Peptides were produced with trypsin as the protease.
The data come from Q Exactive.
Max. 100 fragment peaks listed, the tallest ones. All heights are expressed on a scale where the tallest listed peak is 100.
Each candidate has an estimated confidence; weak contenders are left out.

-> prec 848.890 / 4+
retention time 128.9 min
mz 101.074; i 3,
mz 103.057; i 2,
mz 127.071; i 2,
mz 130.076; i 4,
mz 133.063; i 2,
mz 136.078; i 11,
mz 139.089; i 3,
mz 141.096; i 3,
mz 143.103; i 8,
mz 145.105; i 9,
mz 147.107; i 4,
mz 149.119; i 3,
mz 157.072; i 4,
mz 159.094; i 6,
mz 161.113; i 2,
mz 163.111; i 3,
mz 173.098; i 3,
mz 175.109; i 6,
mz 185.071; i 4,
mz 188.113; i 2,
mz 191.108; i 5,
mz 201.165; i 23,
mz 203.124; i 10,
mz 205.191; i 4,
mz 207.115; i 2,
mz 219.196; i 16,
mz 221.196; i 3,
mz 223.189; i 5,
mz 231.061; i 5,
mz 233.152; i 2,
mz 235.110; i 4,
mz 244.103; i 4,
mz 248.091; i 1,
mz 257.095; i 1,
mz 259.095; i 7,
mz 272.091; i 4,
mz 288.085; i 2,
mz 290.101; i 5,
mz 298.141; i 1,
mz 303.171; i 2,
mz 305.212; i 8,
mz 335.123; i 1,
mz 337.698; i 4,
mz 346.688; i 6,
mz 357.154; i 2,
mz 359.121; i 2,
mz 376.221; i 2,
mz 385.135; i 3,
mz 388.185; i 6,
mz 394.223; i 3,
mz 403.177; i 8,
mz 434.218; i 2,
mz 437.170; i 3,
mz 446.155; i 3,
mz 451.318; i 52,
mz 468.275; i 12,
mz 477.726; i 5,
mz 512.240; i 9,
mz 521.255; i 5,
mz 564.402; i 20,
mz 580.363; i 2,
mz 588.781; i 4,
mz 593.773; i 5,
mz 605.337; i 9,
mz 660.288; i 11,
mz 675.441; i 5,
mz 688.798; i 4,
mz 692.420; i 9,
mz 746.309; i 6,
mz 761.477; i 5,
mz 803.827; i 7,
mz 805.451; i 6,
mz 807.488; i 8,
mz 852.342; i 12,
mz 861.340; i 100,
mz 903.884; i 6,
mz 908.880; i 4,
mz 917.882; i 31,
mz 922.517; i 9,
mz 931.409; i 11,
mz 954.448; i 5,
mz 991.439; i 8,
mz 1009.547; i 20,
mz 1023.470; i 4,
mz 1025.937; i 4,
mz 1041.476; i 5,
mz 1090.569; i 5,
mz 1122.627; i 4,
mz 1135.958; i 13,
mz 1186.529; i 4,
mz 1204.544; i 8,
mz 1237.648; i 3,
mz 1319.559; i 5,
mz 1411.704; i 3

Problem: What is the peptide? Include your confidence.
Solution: (+304.21)-YHSLC(+45.99)SYN(+0.98)GDDDLFSSDLSDDQLK(+304.21), 0.99

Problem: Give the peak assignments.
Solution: 451.318 is y(1); 564.402 is y(2); 807.488 is y(4); 922.517 is y(5); 1009.547 is y(6); 1122.627 is y(7); 1237.648 is y(8); 468.275 is b(1); 605.337 is b(2); 303.171 is b(2)++; 346.688 is b(3)++; 805.451 is b(4); 954.448 is b(5); 477.726 is b(5)++; 1041.476 is b(6); 1204.544 is b(7); 1319.559 is b(8); 660.288 is b(8)++; 688.798 is b(9)++; 746.309 is b(10)++; 803.827 is b(11)++; 861.340 is b(12)++; 917.882 is b(13)++; 1135.958 is b(17)++; 675.441 is y(3)-NH3; 394.223 is b(4)-H2O++; 1023.470 is b(6)-H2O; 512.240 is b(6)-H2O++; 1186.529 is b(7)-H2O; 593.773 is b(7)-H2O++; 852.342 is b(12)-H2O++; 908.880 is b(13)-H2O++; 1025.937 is b(15)-H2O++; 231.061 is internal DD; 290.101 is internal SSD; 359.121 is internal DDQ; 437.170 is internal FSSD; 136.078 is imm Y; 305.212 is cleaved tag

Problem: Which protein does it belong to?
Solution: Putative alpha/Beta hydrolase (Lalb_Chr07g0177321, A0A6A4Q713, Lupinus albus), residues 239 to 262 (shared; other genes: 1).

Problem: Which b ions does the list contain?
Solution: b1, b2, b3, b4, b5, b6, b7, b8, b9, b10, b11, b12, b13 and b17.

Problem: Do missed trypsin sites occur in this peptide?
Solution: No site was missed.